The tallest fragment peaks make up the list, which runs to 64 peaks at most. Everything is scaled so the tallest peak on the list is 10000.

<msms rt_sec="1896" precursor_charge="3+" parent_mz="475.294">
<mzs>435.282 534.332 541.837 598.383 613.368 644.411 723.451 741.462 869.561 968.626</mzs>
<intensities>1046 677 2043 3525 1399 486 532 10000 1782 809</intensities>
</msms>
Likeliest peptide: DIINVKPLIDRK, probability 99%
Intensity explained: 91% | Cleavages seen: 6 of 11 | Order taken from the database: D1-I2, L8-K12
Fragment annotation: y(7)^2 = 435.282, y(9)^2 = 541.837, y(10)^2 = 598.383, y(5) = 644.411, y(6)-18 = 723.451, y(6) = 741.462, y(7) = 869.561, y(8) = 968.626

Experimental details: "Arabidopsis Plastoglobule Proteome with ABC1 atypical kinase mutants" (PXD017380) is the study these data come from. The biological source of the sample is Arabidopsis thaliana. Digestion was done with trypsin. Run on Q Exactive.